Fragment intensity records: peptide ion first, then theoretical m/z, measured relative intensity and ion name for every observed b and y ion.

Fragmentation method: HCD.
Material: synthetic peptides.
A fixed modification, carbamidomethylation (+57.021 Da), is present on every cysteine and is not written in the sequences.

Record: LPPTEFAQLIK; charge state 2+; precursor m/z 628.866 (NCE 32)
147.1128 5 y1+
211.1441 15 b2+
260.1969 3 y2+
308.1969 1 b3+
373.2809 1 y3+
409.2445 1 b4+
501.3395 2 y4+
523.7977 16 y9++
538.2871 1 b5+
572.3240 100 y10++
685.3555 1 b6+
719.4450 5 y6+
756.3926 1 b7+
848.4876 4 y7+
884.4512 8 b8+
949.5353 7 y8+
997.5353 4 b9+
1046.5880 61 y9+
1110.6194 1 b10+
1143.6409 2 y10+

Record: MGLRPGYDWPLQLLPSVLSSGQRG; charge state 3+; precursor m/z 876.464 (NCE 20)
232.1404 1 y2+
360.1990 1 y3+
417.2205 3 y4+
458.2544 2 b4+
494.2645 26 y10++
504.2525 3 y5+
538.7527 1 b9++
550.8066 7 y11++
587.2791 4 b10++
591.2845 8 y6+
607.3486 1 y12++
643.8212 3 b11++
671.3779 2 y13++
704.3686 9 y7+
707.8505 26 b12++
764.3925 64 b13++
775.3920 1 b7+
776.4463 3 y15++
803.4370 3 y8+
820.9345 47 b14++
869.4609 2 b15++
890.4690 4 y9+
912.9769 1 b16++
962.5111 2 b17++
987.5218 100 y10+
1019.0532 1 b18++
1062.5692 1 b19++
1076.4982 6 b9+
1085.5682 1 y20++
1100.6058 9 y11+
1106.0852 1 b20++
1213.6899 5 y12+
1286.6350 2 b11+
1341.7485 2 y13+
1414.6936 2 b12+
1454.8325 1 y14+
1527.7777 3 b13+
1640.8617 6 b14+

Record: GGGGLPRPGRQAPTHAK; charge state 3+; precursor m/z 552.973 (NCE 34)
147.1128 17 y1+
218.1499 14 y2+
229.0931 4 b4+
355.2088 2 y3+
453.2568 4 b10++
531.7938 3 y10++
553.3093 100 y5+
595.3311 2 b7+
601.3311 4 b13++
651.8549 31 b14++
658.3707 5 y12++
720.3843 28 b15++
752.4050 3 y7+
755.9029 16 b16++

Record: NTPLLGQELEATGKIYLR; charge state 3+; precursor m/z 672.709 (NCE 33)
175.1190 22 y1+
216.0979 39 b2+
288.2030 7 y2+
313.1506 1 b3+
375.2371 2 y6++
425.7609 5 y7++
426.2347 2 b4+
451.2664 22 y3+
461.2794 9 y8++
525.8007 5 y9++
564.3504 28 y4+
582.3428 15 y10++
646.8641 10 y11++
692.4454 8 y5+
710.8934 10 y12++
739.4041 92 y13++
749.4669 41 y6+
795.9461 100 y14++
850.5145 43 y7+
852.4882 37 y15++
901.0145 88 y16++
921.5516 59 y8+
951.5384 5 y17++
1050.5942 59 y9+
1163.6783 29 y10+
1292.7208 17 y11+
1420.7794 2 y12+
1477.8009 14 y13+
1590.8850 2 y14+

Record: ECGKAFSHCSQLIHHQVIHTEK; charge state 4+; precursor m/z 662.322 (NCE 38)
147.1128 100 y1+
276.1554 48 y2+
290.0805 32 b2+
377.2031 98 y3+
496.2696 81 y8++
514.2620 54 y4+
546.2341 15 b5+
564.7991 16 y9++
622.9846 25 y15+++
627.3461 25 y5+
640.9579 19 b16+++
701.0181 24 y17+++
726.4145 40 y6+
785.4285 25 y13++
854.4730 37 y7+
865.4438 33 y14++
991.5320 50 y8+
1128.5908 16 y9+

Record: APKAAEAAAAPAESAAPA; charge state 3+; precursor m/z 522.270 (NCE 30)
169.0972 8 b2+
187.1077 100 y2+
258.1448 4 y3+
297.1921 2 b3+
320.1767 5 b7++
355.6952 11 b8++
368.2292 2 b4+
391.2138 11 b9++
426.7323 4 b10++
439.2664 2 b5+
475.2587 2 b11++
510.7773 2 b12++
568.3090 7 b6+
575.2986 4 b13++
618.8146 5 b14++
639.3461 12 b7+
654.3331 3 b15++
710.3832 20 b8+
713.3464 5 y8+
738.3781 1 b17++
781.4203 18 b9+
784.3835 1 y9+
852.4574 23 b10+

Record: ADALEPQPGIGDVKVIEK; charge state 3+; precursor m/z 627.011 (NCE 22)
147.1128 1 y1+
187.0713 8 b2+
258.1085 20 b3+
276.1554 1 y2+
358.2393 1 y6++
371.1925 11 b4+
389.2395 1 y3+
444.2635 1 y8++
500.2351 18 b5+
529.3162 1 y10++
577.8426 8 y11++
597.2878 1 b6+
641.8719 1 y12++
690.3983 100 y13++
715.4713 1 y6+
725.3464 1 b7+
754.9196 28 y14++
811.4616 11 y15++
846.9802 8 y16++
887.5197 1 y8+
904.4937 1 y17++
1057.6252 1 y10+
1154.6780 5 y11+

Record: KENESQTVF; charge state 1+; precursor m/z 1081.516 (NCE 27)
372.1878 4 b3+
501.2303 14 b4+
588.2624 12 b5+
716.3210 24 b6+
817.3687 28 b7+
916.4371 100 b8+

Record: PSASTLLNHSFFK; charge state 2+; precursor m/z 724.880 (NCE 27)
147.1128 24 y1+
185.0921 44 b2+
256.1292 43 b3+
294.1812 43 y2+
343.1612 38 b4+
441.2496 27 y3+
444.2089 10 b5+
504.7591 18 b10++
528.2817 38 y4+
557.2930 28 b6+
578.2933 21 b11++
597.3193 20 y10++
632.8379 77 y11++
651.8275 15 b12++
665.3406 35 y5+
670.3770 21 b7+
676.3539 90 y12++
779.3835 70 y6+
892.4676 100 y7+
921.4789 24 b9+
1005.5516 63 y8+
1008.5109 7 b10+
1106.5994 58 y9+
1155.5793 25 b11+
1193.6313 75 y10+
1264.6685 56 y11+
1302.6477 25 b12+
1351.7004 53 y12+

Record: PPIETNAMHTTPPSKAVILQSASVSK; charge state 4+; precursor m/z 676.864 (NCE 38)
147.1128 100 y1+
195.1128 43 b2+
234.1448 85 y2+
308.1969 26 b3+
333.2133 29 y3+
410.2322 71 y8++
420.2453 38 y4+
437.2395 42 b4+
491.2824 33 y5+
496.2369 22 b9++
546.7607 38 b10++
578.3144 59 y6+
597.2846 41 b11++
652.3301 14 b6+
706.3730 44 y7+
723.3672 62 b7+
737.8534 15 b14++
756.4432 26 y15++
791.4141 16 b23+++
801.9009 15 b15++
819.4570 84 y8+
854.4077 58 b8+
932.5411 41 y9+
1092.5143 15 b10+
1193.5619 37 b11+
1387.6675 12 b13+

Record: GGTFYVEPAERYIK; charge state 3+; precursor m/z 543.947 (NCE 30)
115.0502 2 b2+
147.1128 15 y1+
216.0979 16 b3+
260.1969 4 y2+
354.7056 1 y5++
363.1663 1 b4+
438.7505 84 y7++
503.2718 26 y8++
552.8060 52 y9++
579.3613 4 y4+
634.3377 100 y10++
707.8719 38 y11++
758.3958 2 y12++
779.4410 8 y6+
876.4938 85 y7+
1005.5364 26 y8+
1104.6047 10 y9+